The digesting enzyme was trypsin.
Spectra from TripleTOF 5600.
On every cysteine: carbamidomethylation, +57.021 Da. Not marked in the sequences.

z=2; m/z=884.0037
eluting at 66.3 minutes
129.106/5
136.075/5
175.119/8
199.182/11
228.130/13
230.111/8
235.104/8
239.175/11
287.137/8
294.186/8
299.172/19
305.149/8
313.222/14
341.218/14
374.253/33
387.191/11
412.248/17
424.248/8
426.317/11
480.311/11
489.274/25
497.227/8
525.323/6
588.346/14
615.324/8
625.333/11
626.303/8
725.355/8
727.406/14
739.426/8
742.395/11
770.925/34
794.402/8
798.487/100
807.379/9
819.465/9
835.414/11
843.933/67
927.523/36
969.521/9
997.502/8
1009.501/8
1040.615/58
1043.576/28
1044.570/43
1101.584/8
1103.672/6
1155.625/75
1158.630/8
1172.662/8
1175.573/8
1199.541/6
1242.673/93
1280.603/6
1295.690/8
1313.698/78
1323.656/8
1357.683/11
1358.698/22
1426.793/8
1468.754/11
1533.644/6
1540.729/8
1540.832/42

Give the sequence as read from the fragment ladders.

Precursor m/z 884.0037, charge 2+, neutral mass 1765.993 Da.

Stepping through the y ions from the C-terminus, beginning from water plus a proton (19.018):
y1 175.119: +156.101 = R
y3 374.253: +199.134 = possibly A + K (order not shown)
y4 489.274: +115.021 = D
y5 588.346: +99.072 = V
y7 798.487: +210.141 = possibly L/I + P (order not shown)
y8 927.523: +129.036 = E
y9 1040.615: +113.092 = L/I
y10 1155.625: +115.010 = D
y11 1242.673: +87.048 = S
y12 1313.698: +71.025 = A
y13 1426.793: +113.095 = L/I
y ion 1540.832: +114.039 = a mass that would fit N, or G + G
Step from the final y ion to the whole peptide (MH+): 226.17 = a mass that would fit L/I + L/I

b series, N-terminal residue first, counted from a proton (1.007):
b ion 341.218: +340.211 = a gap, not read here
b ion 727.406: +386.188 = a gap, not read here
b ion 969.521: +242.115 = possibly E + L/I, or N + Q (order not shown)

Together the steps give [226.17][114.039]LASDLE[210.141]VD[199.134]R, with each open stretch written as its mass. Read L as L or I.

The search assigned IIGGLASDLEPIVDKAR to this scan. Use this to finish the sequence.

II accounts for the 226.17 gap (calc. 226.168).
GG accounts for the 114.039 gap (calc. 114.043).
PI accounts for the 210.141 gap (calc. 210.137).
KA accounts for the 199.134 gap (calc. 199.132).
Total: 1765.994 Da calculated, 1765.993 Da from the precursor.

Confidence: almost certain
Peak annotations: y7 798.487, y11 1242.673, y12 1313.698, y10 1155.625, y9 1040.615, y15 1540.832, y8 927.523, y15 2+ 770.925, y3 374.253, y4 489.274, internal GGLA 299.172, a4 313.222, b4 341.218, y5 588.346, b8 727.406, a2 199.182, y14 2+ 742.395, b10 969.521, y1 175.119, y12-H2O 1295.690, y13 1426.793